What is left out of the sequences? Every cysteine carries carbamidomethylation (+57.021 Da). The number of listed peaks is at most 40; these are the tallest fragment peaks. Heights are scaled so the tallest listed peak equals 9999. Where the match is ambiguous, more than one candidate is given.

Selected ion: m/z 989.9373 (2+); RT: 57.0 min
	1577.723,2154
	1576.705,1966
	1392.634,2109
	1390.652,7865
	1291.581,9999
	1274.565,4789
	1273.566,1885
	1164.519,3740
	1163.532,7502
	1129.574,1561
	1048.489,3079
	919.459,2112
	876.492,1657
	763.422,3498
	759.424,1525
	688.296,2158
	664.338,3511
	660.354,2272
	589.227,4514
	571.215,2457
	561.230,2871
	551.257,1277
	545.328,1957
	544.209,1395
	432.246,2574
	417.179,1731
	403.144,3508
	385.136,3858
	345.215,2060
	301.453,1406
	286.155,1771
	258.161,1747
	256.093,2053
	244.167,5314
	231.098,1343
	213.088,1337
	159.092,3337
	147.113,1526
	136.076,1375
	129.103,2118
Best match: GDTEWVQDECVDLSTPK
Match confidence: almost certain, 99%
Close rivals: none
Modified residues: only the fixed ones
Formula: C83H127N21O33S
Monoisotopic mass: 1977.8626 Da
Mass error: -1.3 ppm
Bond coverage: 13 of 16
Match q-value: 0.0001
From protein: Venom phosphodiesterase CdcPDE (LOC100536156, A0AC58HZM9)
Residues: 130-146
Species: Danio rerio
Measured neutral mass: 1977.860 Da
Fragment matches: 147.113 y1, 244.167 y2, 345.215 y3, 432.246 y4, 545.328 y5, 660.354 y6, 759.424 y7, 919.459 y8, 1048.489 y9, 1163.532 y10, 1291.581 y11, 1390.652 y12, 1576.705 y13, 403.144 b4, 589.227 b5, 688.296 b6, 129.103 y1-H2O, 1273.566 y11-H2O, 1274.565 y11-NH3, 256.093 b3-H2O, 385.136 b4-H2O, 571.215 b5-H2O, 561.230 a5, 213.088 internal TE-H2O, 231.098 internal TE, 258.161 internal WV-CO, 286.155 internal WV, 417.179 internal TEW, 159.092 imm W

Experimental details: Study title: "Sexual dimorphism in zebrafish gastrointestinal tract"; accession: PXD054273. The sample comes from Danio rerio. Experimental condition: material: gastrointestinal tract. Enzyme: trypsin. Fragment spectra were generated by HCD and measured on Q Exactive HF.